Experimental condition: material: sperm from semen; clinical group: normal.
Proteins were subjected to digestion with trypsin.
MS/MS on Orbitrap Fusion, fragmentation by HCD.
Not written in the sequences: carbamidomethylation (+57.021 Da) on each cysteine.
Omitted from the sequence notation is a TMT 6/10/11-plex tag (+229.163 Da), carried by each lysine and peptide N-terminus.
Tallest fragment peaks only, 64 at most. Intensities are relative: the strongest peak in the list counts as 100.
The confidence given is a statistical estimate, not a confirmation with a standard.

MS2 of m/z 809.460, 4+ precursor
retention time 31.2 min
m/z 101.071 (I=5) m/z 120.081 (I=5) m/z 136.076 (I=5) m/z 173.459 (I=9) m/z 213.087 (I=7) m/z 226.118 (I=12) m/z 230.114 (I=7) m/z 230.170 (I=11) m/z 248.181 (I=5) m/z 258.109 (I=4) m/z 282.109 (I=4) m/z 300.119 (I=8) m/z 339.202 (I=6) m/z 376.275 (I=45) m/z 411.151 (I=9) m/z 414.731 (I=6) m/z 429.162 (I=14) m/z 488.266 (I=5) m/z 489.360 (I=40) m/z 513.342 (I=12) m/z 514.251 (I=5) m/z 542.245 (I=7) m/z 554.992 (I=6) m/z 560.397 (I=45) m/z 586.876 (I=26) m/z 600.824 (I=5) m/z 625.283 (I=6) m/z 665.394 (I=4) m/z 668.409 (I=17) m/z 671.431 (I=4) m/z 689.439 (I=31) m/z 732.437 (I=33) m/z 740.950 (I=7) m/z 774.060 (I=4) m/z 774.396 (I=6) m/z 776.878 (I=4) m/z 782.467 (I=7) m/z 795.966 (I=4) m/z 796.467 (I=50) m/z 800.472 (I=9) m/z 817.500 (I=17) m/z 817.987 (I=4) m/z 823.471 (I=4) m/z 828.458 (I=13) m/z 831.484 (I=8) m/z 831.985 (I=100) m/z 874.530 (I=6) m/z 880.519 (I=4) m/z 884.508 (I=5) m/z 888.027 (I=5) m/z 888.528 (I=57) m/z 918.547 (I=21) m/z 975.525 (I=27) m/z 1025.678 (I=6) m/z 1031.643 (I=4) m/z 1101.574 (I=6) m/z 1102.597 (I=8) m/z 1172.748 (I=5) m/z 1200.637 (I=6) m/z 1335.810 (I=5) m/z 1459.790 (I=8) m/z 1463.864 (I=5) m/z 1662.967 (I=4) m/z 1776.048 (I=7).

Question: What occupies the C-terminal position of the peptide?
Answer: Lysine, K.

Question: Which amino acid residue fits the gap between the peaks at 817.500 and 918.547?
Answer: The gap comes to 101.047. The residue that fits is threonine (T), residue mass 101.048.

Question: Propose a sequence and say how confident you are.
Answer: EKPIVFYQQALPDSELTQEALK
Probability correct: 99%
Other candidates: nothing close

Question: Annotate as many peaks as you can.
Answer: 101.071 = imm. Q; 120.081 = imm. F; 136.076 = imm. Y; 213.087 = PD internal; 230.114 = TQ internal; 230.170 = tag ion; 258.109 = QE internal; 282.109 = PDS-H2O internal; 300.119 = PDS internal; 376.275 = y1; 429.162 = PDSE internal; 489.360 = y2; 513.342 = b5²⁺; 542.245 = PDSEL internal; 560.397 = y3; 586.876 = b6²⁺; 668.409 = b7²⁺; 671.431 = y4-H2O; 689.439 = y4; 732.437 = b8²⁺; 796.467 = b9²⁺; 800.472 = y5-NH3; 817.500 = y5; 823.471 = b10-NH3²⁺; 831.985 = b10²⁺; 888.528 = b11²⁺; 918.547 = y6; 1025.678 = b5; 1102.597 = b15²⁺; 1172.748 = b6; 1335.810 = b7; 1459.790 = y11; 1463.864 = b8; 1662.967 = b10; 1776.048 = b11

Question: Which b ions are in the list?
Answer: b5, b6, b7, b8, b9, b10, b11 and b15.

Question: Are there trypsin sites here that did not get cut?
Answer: No.